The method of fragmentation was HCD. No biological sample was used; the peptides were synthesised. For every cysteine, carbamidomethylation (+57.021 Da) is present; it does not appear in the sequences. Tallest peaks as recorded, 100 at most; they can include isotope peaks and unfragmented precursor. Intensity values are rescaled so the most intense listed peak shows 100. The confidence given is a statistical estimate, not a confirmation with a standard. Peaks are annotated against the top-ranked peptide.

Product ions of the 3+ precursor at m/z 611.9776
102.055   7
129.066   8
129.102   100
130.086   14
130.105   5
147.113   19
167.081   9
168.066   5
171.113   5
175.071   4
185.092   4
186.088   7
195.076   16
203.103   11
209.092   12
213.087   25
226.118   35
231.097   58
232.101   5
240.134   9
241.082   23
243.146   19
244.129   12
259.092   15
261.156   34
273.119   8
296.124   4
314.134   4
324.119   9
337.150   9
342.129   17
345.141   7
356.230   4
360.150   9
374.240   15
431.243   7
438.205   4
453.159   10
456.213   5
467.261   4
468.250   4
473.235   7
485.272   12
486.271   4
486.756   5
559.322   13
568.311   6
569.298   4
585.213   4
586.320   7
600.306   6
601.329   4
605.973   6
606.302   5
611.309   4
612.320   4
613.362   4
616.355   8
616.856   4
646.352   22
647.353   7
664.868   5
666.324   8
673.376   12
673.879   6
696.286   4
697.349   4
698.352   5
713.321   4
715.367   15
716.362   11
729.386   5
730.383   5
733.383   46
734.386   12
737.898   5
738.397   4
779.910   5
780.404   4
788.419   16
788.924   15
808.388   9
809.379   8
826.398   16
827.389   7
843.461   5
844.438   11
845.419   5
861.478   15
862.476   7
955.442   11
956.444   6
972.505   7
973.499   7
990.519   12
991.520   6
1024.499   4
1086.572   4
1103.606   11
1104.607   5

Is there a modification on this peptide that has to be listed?
Modifications to report: none.

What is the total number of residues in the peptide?
It has 16 residues.

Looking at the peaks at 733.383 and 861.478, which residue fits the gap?
Gap: 128.095 | Match: lysine (K) | Residue mass: 128.095

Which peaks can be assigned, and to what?
y1 = 147.113; y2 = 261.156; y3 = 374.240; y5 = 559.322; y6 = 646.352; y7 = 733.383; y8 = 861.478; y8²⁺ = 431.243; y9 = 990.519; y10 = 1103.606; y11²⁺ = 616.355; y12²⁺ = 673.376; y13²⁺ = 737.898; y14²⁺ = 788.419; b2 = 259.092; y1-H2O = 129.102; y1-NH3 = 130.086; y2-H2O = 243.146; y2-NH3 = 244.129; y3-H2O = 356.230; y4-NH3 = 485.272; y7-H2O = 715.367; y8-H2O = 843.461; y9-H2O = 972.505; y9-H2O²⁺ = 486.756; y10-NH3 = 1086.572; y12-NH3²⁺ = 664.868; y13-NH3²⁺ = 729.386; y14-NH3²⁺ = 779.910; b2-H2O = 241.082; b3-H2O = 342.129; b5-H2O = 585.213; b7-H2O = 826.398; b8-H2O = 955.442; a1 = 102.055; a2 = 231.097; precursor-H2O³⁺ = 605.973; SS internal = 175.071; GQ internal = 186.088; SGQ internal = 273.119; TEN internal = 345.141; SSGQ internal = 360.150; TENK internal = 473.235; y1-H2O iso1 = 130.105; a2 iso1 = 232.101; y4-NH3 iso1 = 486.271; precursor-H2O³⁺ iso1 = 606.302; y11²⁺ iso1 = 616.856; y6 iso1 = 647.353; y12²⁺ iso1 = 673.879; y7 iso1 = 734.386; y13²⁺ iso1 = 738.397; y14²⁺ iso1 = 788.924; y8 iso1 = 862.476; b8-H2O iso1 = 956.444; y9 iso1 = 991.520; y10 iso1 = 1104.607

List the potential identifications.
EETENKLEKSSGQLNK (0.99)

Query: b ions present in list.
b2.

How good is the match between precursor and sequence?
Theoretical m/z 611.9778; mass error -0.3 ppm.

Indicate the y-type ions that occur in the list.
y1, y2, y3, y5, y6, y7, y8, y9, y10, y11, y12, y13 and y14.